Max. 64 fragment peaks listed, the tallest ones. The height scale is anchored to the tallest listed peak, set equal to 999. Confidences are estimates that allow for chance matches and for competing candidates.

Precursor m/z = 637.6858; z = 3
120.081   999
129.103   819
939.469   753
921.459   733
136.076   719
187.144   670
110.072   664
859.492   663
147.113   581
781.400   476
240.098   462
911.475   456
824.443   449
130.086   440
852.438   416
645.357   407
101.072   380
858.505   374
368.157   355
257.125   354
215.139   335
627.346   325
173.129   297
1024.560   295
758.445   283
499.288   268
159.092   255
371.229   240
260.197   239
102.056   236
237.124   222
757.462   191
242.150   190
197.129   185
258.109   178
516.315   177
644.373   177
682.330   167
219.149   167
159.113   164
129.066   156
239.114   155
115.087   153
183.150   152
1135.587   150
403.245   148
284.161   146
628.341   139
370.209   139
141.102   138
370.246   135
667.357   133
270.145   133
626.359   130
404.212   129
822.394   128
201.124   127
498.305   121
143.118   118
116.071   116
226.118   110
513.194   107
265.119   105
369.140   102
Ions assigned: 147.113 -> y_1 +K; 260.197 -> y_2 +L; 516.315 -> y_4 +QQ; 644.373 -> y_5 +Q; 757.462 -> y_6 +L; 858.505 -> y_7 +T; 403.245 -> b_3 +VFR; 667.357 -> b_5 +TY; 781.400 -> b_6 +N; 852.438 -> b_7 +A; 939.469 -> b_8 +S; 129.103 -> y_1-H2O; 130.086 -> y_1-NH3; 370.246 -> y_3-H2O; 371.229 -> y_3-NH3; 498.305 -> y_4-H2O; 499.288 -> y_4-NH3; 627.346 -> y_5-NH3; 921.459 -> b_8-H2O; 1135.587 -> b_10-H2O; 219.149 -> a_2; 824.443 -> a_7; 911.475 -> a_8; 173.129 -> internal SI-CO; 187.144 -> internal IT-CO; 197.129 -> internal IT-H2O; 201.124 -> internal SI; 215.139 -> internal IT; 237.124 -> internal TY-CO; 242.150 -> internal LQ; 257.125 -> internal QQ; 265.119 -> internal TY; 370.209 -> internal LQQ; 101.072 -> imm Q; 120.081 -> imm F; 136.076 -> imm Y
Match: VFRTYNASITLQQQLK at M+1
Probability correct: 0.80
Lower-ranked matches: VFRTYNASITLQ[Deamidated]QQLK (0.10)
Deamidation and a 13C precursor both add about 1 Da.
Source protein: DNA topoisomerase 1 (TOP1, P11387)
Taxon: Homo sapiens
Precursor neutral mass: 1910.036 Da (M+1 peak)

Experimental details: In terms of species, the sample is from Homo sapiens. Sample conditions: material: cells; method: Q Exactive LC-MS/MS. Method used for fragmentation: HCD.